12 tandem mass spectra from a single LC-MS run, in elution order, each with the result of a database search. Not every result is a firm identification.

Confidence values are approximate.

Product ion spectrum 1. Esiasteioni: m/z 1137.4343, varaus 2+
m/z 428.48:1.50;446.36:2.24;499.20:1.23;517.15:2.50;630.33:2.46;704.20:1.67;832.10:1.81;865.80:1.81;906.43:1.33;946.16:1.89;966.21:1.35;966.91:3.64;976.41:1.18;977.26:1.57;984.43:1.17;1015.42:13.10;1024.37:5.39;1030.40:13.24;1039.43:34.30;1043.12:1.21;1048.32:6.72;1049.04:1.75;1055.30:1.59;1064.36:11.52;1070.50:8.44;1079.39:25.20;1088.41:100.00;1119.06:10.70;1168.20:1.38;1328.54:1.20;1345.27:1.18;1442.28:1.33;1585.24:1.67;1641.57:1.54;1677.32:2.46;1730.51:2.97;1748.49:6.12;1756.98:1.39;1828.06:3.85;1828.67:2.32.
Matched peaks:
y4 446.36
y5 +A 517.15
y6 +L 630.33
b16 1828.67
b19(2+) +PSD 1064.36
b6-H3PO4 704.20
b9-H3PO4 977.26
b16-H3PO4 1730.51
b19-H3PO4(2+) 1015.42
prec-H3PO4(2+) 1088.41
Best hit: [Gln->pyro-Glu]-QRGS[Phospho]ET[Phospho]GSETHESDLAPSDK (prob. 45%) / [Gln->pyro-Glu]-QRGS[Phospho]ETGS[Phospho]ETHESDLAPSDK (prob. 35%) / [Gln->pyro-Glu]-QRGSET[Phospho]GS[Phospho]ETHESDLAPSDK (prob. 10%) / something else (prob. 10%)

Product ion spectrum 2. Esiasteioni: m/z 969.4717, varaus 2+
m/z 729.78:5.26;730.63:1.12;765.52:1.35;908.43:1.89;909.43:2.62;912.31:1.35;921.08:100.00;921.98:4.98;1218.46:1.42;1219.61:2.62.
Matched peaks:
y9 908.43
y16(2+) 729.78
Best hit: [Acetyl]-S[Phospho]EAAPAAPAAAPPAEKAPAK (prob. 60%) / something else (prob. 40%)

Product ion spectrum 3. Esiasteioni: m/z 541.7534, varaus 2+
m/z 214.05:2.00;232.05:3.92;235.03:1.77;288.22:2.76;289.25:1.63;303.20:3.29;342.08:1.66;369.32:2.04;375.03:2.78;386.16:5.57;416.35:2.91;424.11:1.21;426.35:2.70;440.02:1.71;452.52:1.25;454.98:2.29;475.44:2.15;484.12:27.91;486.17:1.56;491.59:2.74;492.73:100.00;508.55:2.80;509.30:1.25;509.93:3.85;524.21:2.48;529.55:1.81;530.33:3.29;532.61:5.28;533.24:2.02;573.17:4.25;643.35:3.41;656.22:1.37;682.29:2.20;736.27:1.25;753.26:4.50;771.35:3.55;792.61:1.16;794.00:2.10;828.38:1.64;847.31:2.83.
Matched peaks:
y2 +GR 232.05
y3 +A 303.20
y4 +L 416.35
y5 +N 530.33
y6 +L 643.35
y7 +Q 771.35
b3-H3PO4 214.05
b4-H3PO4 342.08
b7-H3PO4 682.29
b8-H3PO4 753.26
prec-H3PO4(2+) 492.73
Best hit: S[Phospho]SGQLNLAGR (prob. 80%) / SS[Phospho]GQLNLAGR (prob. 20%)

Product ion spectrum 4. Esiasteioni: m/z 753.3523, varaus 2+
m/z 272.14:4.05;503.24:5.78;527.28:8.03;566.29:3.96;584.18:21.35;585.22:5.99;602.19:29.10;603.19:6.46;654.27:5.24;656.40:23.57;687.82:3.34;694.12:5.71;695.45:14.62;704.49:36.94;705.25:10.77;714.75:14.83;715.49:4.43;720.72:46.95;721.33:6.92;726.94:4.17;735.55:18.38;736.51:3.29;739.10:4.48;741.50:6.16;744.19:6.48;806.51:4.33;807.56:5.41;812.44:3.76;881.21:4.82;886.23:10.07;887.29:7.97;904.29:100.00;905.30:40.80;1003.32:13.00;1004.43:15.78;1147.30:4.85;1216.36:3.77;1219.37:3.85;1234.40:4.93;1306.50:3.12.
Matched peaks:
y2 +PR 272.14
y5 +PAS 527.28
y6 +S[Phospho] 694.12
y8 +PL 904.29
y9 +V 1003.32
y11 +SE 1219.37
y12 +S 1306.50
b5 503.24
b6 +V 602.19
b8 +PL 812.44
b11 +S[Phospho]PA 1147.30
b12 +S 1234.40
y8-H3PO4 806.51
y8-H2O 886.23
b6-H2O 584.18
b9-H3PO4 881.21
b12-H2O 1216.36
prec-H3PO4(2+) 704.49
prec-H2O(2+) 744.19
b6 M+1 603.19
y8 M+1 905.30
Best hit: AQSSEVPLS[Phospho]PASPR (prob. 98%)

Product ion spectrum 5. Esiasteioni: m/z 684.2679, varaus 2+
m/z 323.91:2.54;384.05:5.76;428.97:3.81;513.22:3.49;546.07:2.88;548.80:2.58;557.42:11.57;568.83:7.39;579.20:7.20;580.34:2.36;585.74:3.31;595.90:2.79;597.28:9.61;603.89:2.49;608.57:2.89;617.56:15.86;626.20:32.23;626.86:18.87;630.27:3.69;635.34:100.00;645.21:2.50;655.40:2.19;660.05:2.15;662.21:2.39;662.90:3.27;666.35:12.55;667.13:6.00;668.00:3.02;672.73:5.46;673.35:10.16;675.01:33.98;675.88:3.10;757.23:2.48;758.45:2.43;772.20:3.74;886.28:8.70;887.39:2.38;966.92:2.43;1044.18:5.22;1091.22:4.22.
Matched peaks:
y4 513.22
y5 +C[Carbamidomethyl] 673.35
y6 +V 772.20
b3 +VGS[Phospho] 323.91
b11(2+) 617.56
y10-H3PO4(2+) 557.42
y11-H3PO4(2+) 585.74
b6-NH3 579.20
b7-H3PO4 597.28
b8-H3PO4 757.23
b11-H3PO4(2+) 568.83
y7 or b9-H3PO4 886.28
prec-H3PO4(2+) 635.34
prec-H2O(2+) 675.01
b6-NH3 M+1 580.34
Best hit: VGS[Phospho]GTNVC[Carbamidomethyl]ELHD (prob. 95%)

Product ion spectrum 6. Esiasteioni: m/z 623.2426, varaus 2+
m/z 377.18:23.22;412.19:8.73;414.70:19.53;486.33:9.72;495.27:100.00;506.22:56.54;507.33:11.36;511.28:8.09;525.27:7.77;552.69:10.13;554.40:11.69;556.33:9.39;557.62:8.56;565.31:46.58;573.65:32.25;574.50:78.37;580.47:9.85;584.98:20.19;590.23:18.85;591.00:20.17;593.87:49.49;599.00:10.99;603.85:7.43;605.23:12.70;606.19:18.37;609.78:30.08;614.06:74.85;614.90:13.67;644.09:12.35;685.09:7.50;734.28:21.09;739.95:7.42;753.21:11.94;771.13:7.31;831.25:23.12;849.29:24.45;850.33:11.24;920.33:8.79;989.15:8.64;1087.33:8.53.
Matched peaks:
y3 +AMR 377.18
y4 +E 506.22
y6 +DI 734.28
y7 +D 849.29
y8 +A 920.33
y9 +S[Phospho] 1087.33
b7 739.95
y7-H2O 831.25
y9-H3PO4(2+) 495.27
b8-H3PO4 771.13
prec-H3PO4(2+) 574.50
prec-H2O(2+) 614.06
y4 M+1 507.33
y7 M+1 850.33
Best hit: ASS[Phospho]ADDIEAMR (prob. 90%) / AS[Phospho]SADDIEAMR (prob. 5%)

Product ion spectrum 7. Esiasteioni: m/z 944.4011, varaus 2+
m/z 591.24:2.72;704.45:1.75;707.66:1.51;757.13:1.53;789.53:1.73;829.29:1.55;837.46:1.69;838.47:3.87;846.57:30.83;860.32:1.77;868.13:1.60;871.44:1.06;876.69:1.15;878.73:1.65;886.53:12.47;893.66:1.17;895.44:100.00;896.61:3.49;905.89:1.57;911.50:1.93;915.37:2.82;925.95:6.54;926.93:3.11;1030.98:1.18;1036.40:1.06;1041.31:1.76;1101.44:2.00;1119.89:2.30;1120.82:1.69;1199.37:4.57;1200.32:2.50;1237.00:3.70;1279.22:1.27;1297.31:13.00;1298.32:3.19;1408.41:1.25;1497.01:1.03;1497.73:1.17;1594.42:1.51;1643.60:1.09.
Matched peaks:
y10 1297.31
y7-NH3 915.37
y10-H3PO4 1199.37
b14-H3PO4 1643.60
prec-H3PO4(2+) 895.44
y10 M+1 1298.32
Best hit: VIYSQPS[Phospho]TRS[Phospho]EGEFK (prob. 40%) / VIYSQPS[Phospho]T[Phospho]RSEGEFK (prob. 25%) / VIYSQPST[Phospho]RS[Phospho]EGEFK (prob. 20%) / VIYS[Phospho]QPS[Phospho]TRSEGEFK (prob. 5%)

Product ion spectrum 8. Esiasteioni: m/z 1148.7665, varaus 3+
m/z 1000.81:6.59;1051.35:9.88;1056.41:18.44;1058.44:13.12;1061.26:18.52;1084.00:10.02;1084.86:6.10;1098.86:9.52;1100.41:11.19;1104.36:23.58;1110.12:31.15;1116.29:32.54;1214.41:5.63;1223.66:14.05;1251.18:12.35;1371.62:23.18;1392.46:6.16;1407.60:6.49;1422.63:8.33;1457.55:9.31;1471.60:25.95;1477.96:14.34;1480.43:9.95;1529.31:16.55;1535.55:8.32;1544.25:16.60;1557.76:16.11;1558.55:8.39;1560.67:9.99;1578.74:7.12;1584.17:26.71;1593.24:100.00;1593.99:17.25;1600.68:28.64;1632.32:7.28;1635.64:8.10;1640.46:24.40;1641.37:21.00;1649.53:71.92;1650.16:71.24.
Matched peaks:
y21(2+) 1251.18
y24(2+) +GLL 1392.46
y25(2+) +E 1457.55
b18(2+) 1058.44
b23(2+) 1371.62
b25(2+) +AE 1471.60
b26(2+) +D 1529.31
b27(2+) +G 1557.76
b28(2+) +A 1593.24
b29(2+) +L 1649.53
b29(3+) 1100.41
b21-H3PO4(2+) 1214.41
b25-H3PO4(2+) 1422.63
b28-H3PO4(2+) 1544.25
b28-H2O(2+) 1584.17
b29-H3PO4(2+) 1600.68
prec-H3PO4(3+) 1116.29
Best hit: DDGDEEGLLTHS[Phospho]EEELEHS[Phospho]QDTDAEDGALQ (prob. 40%) / DDGDEEGLLT[Phospho]HSEEELEHS[Phospho]QDTDAEDGALQ (prob. 20%) / DDGDEEGLLTHS[Phospho]EEELEHSQDT[Phospho]DAEDGALQ (prob. 10%) / DDGDEEGLLT[Phospho]HSEEELEHSQDT[Phospho]DAEDGALQ (prob. 5%) / something else (prob. 25%)

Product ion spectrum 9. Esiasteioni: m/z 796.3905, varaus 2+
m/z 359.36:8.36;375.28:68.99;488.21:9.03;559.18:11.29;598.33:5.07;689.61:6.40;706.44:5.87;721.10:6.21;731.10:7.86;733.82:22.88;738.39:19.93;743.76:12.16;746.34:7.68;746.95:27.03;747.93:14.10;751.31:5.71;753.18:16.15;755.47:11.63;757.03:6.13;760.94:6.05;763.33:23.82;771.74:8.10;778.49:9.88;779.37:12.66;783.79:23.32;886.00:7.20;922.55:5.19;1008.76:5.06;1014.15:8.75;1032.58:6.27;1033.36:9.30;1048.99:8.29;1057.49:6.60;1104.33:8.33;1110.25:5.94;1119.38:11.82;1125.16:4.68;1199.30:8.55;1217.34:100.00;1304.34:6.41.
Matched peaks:
y3 +SLR 375.28
y4 +I 488.21
y5 +A 559.18
y7 +PV 755.47
y8 +S[Phospho] 922.55
b10 1033.36
b11 +A 1104.33
b12 +I 1217.34
b13 +S 1304.34
y7-NH3 738.39
b12-H3PO4 1119.38
b12-H2O 1199.30
Best hit: [Gln->pyro-Glu]-QGLAETSS[Phospho]PVAISLR (prob. 90%) / [Gln->pyro-Glu]-QGLAETS[Phospho]SPVAISLR (prob. 5%)

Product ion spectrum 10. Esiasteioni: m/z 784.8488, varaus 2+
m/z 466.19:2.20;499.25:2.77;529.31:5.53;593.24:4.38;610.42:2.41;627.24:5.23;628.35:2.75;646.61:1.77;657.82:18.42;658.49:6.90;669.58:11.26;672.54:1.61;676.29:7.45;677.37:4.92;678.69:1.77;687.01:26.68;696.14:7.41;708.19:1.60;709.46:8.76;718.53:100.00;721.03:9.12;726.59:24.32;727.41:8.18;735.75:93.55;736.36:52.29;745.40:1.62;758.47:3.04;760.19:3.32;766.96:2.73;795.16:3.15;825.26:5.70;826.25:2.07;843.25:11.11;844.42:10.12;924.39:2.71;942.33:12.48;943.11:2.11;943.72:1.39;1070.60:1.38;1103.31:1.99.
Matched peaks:
y4 466.19
y6 +PL 676.29
y7 +S[Phospho] 843.25
y8 +V 942.33
y11(2+) +PFK 657.82
b4 499.25
b5 +K 627.24
b11(2+) 669.58
y7-H3PO4 745.40
y7-H2O 825.26
y8-H2O 924.39
b5-H3PO4 529.31
b7-H3PO4 795.16
prec-H3PO4(2+) 735.75
Best hit: SS[Phospho]PFKVS[Phospho]PLSFGR (prob. 90%) / S[Phospho]SPFKVS[Phospho]PLSFGR (prob. 10%)

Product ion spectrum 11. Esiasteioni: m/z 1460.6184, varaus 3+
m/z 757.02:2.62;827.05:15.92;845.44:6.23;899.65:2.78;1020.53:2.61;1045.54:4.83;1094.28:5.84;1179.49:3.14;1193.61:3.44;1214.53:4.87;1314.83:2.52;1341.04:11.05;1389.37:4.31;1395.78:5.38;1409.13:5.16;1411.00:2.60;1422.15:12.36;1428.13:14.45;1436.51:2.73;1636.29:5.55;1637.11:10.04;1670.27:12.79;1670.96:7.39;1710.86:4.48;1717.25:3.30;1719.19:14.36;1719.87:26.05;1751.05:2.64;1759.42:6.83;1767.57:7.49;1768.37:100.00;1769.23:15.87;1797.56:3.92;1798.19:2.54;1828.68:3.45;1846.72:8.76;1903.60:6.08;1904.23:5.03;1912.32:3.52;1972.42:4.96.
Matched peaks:
y10 1045.54
y16(2+) 899.65
y19(2+) +EEM 1094.28
y28(2+) 1636.29
y29(2+) +S[Phospho] 1719.87
y30(2+) +P 1768.37
y32(2+) +GV 1846.72
y33(2+) +D 1903.60
y35(3+) +TL 1341.04
b8 845.44
y23-H3PO4(2+) 1314.83
y29-H3PO4(2+) 1670.96
y29-H2O(2+) 1710.86
y30-H3PO4(2+) 1719.19
b24-H2O(2+) 1436.51
b30-H3PO4(2+) 1717.25
b34-H2O(2+) 1972.42
prec-H3PO4(3+) 1428.13
Best hit: FIVTLDGVPS[Phospho]PPGYMS[Phospho]DQEEEMC[Carbamidomethyl]FEGMKPVNQTSASNK (prob. 50%) / FIVTLDGVPS[Phospho]PPGY[Phospho]MSDQEEEMC[Carbamidomethyl]FEGMKPVNQTSASNK (prob. 15%) / FIVTLDGVPS[Phospho]PPGYMSDQEEEMC[Carbamidomethyl]FEGMKPVNQTSAS[Phospho]NK (prob. 10%) / FIVTLDGVPS[Phospho]PPGYMSDQEEEMC[Carbamidomethyl]FEGMKPVNQTS[Phospho]ASNK (prob. 10%) / something else (prob. 15%)

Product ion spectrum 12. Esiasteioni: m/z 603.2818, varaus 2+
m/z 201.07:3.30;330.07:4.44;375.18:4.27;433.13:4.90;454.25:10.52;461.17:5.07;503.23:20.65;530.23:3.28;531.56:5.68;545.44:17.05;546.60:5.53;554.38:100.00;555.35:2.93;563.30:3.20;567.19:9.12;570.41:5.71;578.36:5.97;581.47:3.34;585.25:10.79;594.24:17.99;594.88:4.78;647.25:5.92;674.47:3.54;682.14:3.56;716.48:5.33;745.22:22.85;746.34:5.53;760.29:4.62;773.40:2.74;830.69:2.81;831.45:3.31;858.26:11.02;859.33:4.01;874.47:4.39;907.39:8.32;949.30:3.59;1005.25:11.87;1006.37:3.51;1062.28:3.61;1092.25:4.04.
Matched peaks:
y6 745.22
y7 +L 858.26
y8 +F 1005.25
y8(2+) 503.23
y9 +S 1092.25
b2 +LS 201.07
b4 +FL 461.17
y4-NH3 375.18
y6-H3PO4 647.25
y7-H3PO4 760.29
y8-H3PO4 907.39
y8-H3PO4(2+) 454.25
b3-H2O 330.07
b5-H3PO4 530.23
b7-H3PO4 773.40
b8-H3PO4 874.47
a4 433.13
prec-H3PO4(2+) 554.38
prec-H2O(2+) 594.24
y6 M+1 746.34
y7 M+1 859.33
y8 M+1 1006.37
Best hit: LSFLS[Phospho]WGTSK (prob. 95%)

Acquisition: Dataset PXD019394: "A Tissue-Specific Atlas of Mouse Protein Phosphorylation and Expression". The sample analysed here came from Mus musculus. Part of a tissue atlas of mouse protein expression and phosphorylation across nine tissues. These runs hold brain protein expression profiled by GeLC-MS, with 12 gel slices, and testis phosphoproteome profiled by SCX fractionation and IMAC enrichment, with 12 fractions each injected twice. Conditions of this sample: run type: fraction series; material: testis; extract: phosphopeptides, SCX-IMAC enrichment; fraction: 4. Digestion enzyme: trypsin. For these measurements the instrument was LTQ Orbitrap and fragmentation was done by CID. Fragments were measured at unit resolution, so match them within 0.5 m/z.